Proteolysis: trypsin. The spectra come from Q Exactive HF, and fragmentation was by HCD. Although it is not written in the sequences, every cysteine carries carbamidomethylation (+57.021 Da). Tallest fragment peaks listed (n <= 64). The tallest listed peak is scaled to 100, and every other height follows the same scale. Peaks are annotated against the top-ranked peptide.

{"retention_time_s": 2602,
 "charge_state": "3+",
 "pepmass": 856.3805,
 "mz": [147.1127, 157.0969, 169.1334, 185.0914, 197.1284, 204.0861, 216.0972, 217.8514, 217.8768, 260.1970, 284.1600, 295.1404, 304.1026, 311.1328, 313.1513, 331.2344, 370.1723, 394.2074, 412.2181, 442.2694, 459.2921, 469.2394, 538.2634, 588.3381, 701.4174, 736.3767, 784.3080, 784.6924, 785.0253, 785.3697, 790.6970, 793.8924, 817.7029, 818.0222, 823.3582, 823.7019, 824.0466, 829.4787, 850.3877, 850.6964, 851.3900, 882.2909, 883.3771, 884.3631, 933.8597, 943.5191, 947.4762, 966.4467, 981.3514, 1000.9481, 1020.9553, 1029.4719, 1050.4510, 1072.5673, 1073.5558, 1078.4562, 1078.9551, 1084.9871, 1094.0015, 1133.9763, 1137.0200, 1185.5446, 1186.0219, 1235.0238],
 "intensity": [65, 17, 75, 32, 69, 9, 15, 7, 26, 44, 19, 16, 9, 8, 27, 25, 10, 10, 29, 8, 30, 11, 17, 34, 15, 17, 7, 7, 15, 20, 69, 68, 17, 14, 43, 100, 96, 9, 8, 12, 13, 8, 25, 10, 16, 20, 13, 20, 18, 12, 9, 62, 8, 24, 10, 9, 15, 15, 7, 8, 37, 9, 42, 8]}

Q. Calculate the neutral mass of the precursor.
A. 2566.120 Da, where the mass equals 3 times (m/z − 1.00728).

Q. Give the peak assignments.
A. 147.1127: y1, 157.0969: internal-PS-CO, 169.1334: a2, 185.0914: internal-PS, 197.1284: b2, 216.0972: internal-SQ, 260.1970: y2, 284.1600: b3, 295.1404: internal-PSQ-H2O, 313.1513: internal-PSQ, 331.2344: y3, 370.1723: internal-PSQG, 394.2074: b4-H2O, 412.2181: b4, 442.2694: y4-NH3, 459.2921: y4, 469.2394: b5, 538.2634: b6-H3PO4, 588.3381: y5, 701.4174: y6, 736.3767: y12++, 785.3697: y13-NH3++, 793.8924: y13++, 823.3582: y21+++, 829.4787: y7, 850.6964: p-NH3+++, 883.3771: b9-H3PO4, 933.8597: b16++, 943.5191: y8, 966.4467: y16++, 981.3514: b9, 1029.4719: y18-H3PO4++, 1072.5673: y9, 1078.4562: y18++, 1078.9551: y18++ isotope, 1133.9763: y19-NH3++, 1137.0200: y20-H3PO4++, 1185.5446: y21-H3PO4++

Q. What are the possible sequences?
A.
1) VPSQGS[Phospho]TEDDRQDENQIEQALK (probable)
2) VPSQGST[Phospho]EDDRQDENQIEQALK (outside chance)
These differ only in where the modification sits.